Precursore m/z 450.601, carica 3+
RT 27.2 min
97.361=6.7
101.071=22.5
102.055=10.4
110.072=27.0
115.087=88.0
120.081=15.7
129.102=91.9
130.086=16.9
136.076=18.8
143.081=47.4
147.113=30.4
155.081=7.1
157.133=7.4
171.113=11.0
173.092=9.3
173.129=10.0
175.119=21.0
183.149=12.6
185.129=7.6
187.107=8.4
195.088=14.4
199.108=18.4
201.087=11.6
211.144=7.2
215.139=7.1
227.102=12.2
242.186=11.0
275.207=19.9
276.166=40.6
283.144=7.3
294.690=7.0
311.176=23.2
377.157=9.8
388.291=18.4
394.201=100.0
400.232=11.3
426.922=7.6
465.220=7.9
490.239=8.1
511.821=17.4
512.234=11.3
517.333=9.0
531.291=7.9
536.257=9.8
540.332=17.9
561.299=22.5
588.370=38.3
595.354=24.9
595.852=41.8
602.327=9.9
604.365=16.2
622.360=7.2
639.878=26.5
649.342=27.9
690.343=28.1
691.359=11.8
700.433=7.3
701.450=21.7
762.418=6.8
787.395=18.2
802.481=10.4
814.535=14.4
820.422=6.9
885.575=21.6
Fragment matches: {"y1 +K": 147.113, "y2 +K": 275.207, "y3 +I": 388.291, "y4 +E": 517.333, "y5 +A": 588.370, "y5(2+)": 294.690, "y6 +I": 701.450, "y7 +L": 814.535, "y8 +A": 885.575, "y9(2+) +H": 511.821, "y10(2+) +G": 540.332, "y11(2+) +Q": 604.365, "y12(2+) +A": 639.878, "y12(3+)": 426.922, "b2 +AA": 143.081, "b5 +QGH": 465.220, "b6 +A": 536.257, "b7 +L": 649.342, "b8 +I": 762.418, "y1-H2O": 129.102, "y1-NH3": 130.086, "y11-H2O(2+)": 595.354, "y11-NH3(2+)": 595.852, "a2": 115.087, "int. AL-CO": 157.133, "int. AE-CO": 173.092, "int. AL": 185.129, "int. GH": 195.088, "int. AE": 201.087, "int. IK": 242.186, "imm(Q)": 101.071, "imm(E)": 102.055, "imm(H)": 110.072}
Ranked matches:
  AAQGHALIAEIKK - confident
Mods: none
Formula: C60H104N18O17
Matched intensity: 60%
Cleavages seen: 12 of 12
From protein: Indole-3-glycerol phosphate synthase (trpC, A1B3Y7)
Protein's organism: Paracoccus denitrificans

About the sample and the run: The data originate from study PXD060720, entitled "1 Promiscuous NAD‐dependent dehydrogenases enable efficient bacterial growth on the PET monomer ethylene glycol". Sample from Paracoccus denitrificans SD1. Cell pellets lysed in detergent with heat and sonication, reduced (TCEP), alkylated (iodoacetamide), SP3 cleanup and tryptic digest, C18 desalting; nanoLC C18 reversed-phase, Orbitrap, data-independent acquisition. Sample conditions: material: cells. enzyme=trypsin. MS2 spectra: HCD, acquired on Orbitrap Exploris 480.